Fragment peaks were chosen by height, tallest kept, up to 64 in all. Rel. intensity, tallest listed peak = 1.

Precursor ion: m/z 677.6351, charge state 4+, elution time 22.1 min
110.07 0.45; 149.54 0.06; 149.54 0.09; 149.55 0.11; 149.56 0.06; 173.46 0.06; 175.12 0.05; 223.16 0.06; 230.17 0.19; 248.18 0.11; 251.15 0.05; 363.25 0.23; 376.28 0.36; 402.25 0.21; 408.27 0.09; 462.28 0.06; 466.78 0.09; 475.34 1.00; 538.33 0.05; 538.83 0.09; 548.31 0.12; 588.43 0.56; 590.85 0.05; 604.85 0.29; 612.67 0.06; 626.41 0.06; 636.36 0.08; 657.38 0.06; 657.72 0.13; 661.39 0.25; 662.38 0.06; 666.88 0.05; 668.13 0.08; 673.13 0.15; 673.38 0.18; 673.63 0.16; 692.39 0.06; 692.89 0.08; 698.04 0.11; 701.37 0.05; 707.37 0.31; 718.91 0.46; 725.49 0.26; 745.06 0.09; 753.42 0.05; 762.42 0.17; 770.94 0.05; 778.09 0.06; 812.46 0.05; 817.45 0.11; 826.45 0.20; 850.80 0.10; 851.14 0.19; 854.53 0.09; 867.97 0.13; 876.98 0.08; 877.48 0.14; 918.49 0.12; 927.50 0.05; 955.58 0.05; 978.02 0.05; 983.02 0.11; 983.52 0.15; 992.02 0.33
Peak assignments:
m/z 376.28: y1
m/z 475.34: y2
m/z 588.43: y3
m/z 725.49: y4
m/z 363.25: y4^2+
m/z 854.53: y5
m/z 955.58: y6
m/z 636.36: y9^2+
m/z 402.25: b3^2+
m/z 466.78: b4^2+
m/z 548.31: b5^2+
m/z 604.85: b6^2+
m/z 661.39: b7^2+
m/z 718.91: b8^2+
m/z 762.42: b9^2+
m/z 826.45: b10^2+
m/z 876.98: b11^2+
m/z 927.50: b12^2+
m/z 992.02: b13^2+
m/z 707.37: b14^3+
m/z 745.06: b15^3+
m/z 778.09: b16^3+
m/z 753.42: b9-18^2+
m/z 817.45: b10-18^2+
m/z 867.97: b11-18^2+
m/z 918.49: b12-18^2+
m/z 983.02: b13-18^2+
m/z 983.52: b13-17^2+
m/z 673.13: precursor-18^4+
m/z 673.38: precursor-17^4+
m/z 223.16: int HI-28
m/z 251.15: int HI
m/z 110.07: immonium H
m/z 230.17: intact tag
m/z 673.63: precursor-17^4+ isotope
m/z 877.48: b11^2+ isotope
Best candidate: (tmt)-TK(tmt)DEYLIN(deam)SQTTEHIVK(tmt) (confidence 99%)
Modifications: a TMT 6/10/11-plex tag on the N-terminus, a TMT 6/10/11-plex tag on K2, deamidation on N8 and a TMT 6/10/11-plex tag on K17 | Calculated monoisotopic mass: 2706.5048 Da | Organism: Homo sapiens | Stretches of unproven order: T1-D3

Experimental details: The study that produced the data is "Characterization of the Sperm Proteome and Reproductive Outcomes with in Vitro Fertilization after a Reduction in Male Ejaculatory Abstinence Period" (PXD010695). Organism: Homo sapiens. Sample conditions: material: sperm from semen; clinical group: normal. The proteins had been digested by trypsin. Spectra from Orbitrap Fusion, fragmentation method HCD.